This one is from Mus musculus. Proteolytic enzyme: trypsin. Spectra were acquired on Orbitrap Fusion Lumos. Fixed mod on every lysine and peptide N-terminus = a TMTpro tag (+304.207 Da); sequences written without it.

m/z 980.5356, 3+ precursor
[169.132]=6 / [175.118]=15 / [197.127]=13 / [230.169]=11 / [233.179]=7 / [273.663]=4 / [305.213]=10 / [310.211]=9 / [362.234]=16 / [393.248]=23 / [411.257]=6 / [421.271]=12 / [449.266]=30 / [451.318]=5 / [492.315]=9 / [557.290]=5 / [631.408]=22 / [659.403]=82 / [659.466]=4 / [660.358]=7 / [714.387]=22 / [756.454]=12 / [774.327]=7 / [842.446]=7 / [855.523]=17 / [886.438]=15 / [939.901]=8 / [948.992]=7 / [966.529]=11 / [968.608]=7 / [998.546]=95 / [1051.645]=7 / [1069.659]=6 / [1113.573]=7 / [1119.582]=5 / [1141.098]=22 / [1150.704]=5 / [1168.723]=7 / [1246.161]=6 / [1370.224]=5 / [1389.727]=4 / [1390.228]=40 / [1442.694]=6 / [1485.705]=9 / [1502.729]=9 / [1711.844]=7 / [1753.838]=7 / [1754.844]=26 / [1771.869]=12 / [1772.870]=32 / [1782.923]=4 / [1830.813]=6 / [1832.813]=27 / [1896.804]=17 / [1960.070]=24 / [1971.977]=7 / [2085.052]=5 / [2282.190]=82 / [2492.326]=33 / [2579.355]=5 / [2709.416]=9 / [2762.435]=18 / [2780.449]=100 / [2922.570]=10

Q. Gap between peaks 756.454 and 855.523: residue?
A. It works out to 99.069, which fits valine (V) (residue mass 99.068).

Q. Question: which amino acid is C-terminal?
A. Arginine, symbol R.

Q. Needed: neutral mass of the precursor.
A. 2938.585 Da [(m/z − 1.00728) × 3].

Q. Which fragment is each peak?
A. y1 175.118, y8 714.387, y10 998.546, y11 1113.573, y11^2+ 557.290, y14 1502.729, y17 1771.869, y17^2+ 886.438, y19 1971.977, y20 2085.052, y22^2+ 1141.098, y24^2+ 1246.161, b1 362.234, b2 449.266, b4 659.403, b5 756.454, b6 855.523, b7 968.608, b8 1069.659, b9 1168.723, y14-NH3 1485.705, y17-NH3 1754.844, b8-H2O 1051.645, b9-H2O 1150.704, a2 421.271, a4 631.408, internal-PV-CO 169.132, internal-PV 197.127, internal-IPV 310.211, internal-PVLT 411.257, whole tag 305.213

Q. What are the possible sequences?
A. GSPIPVLTVPTAPYEDQRPTGGGGLR
Match confidence: almost certain, 99%
Other candidates: nothing close

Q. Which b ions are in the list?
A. b1, b2, b4, b5, b6, b7, b8 and b9.

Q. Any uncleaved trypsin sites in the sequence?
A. Missed cleavages: none.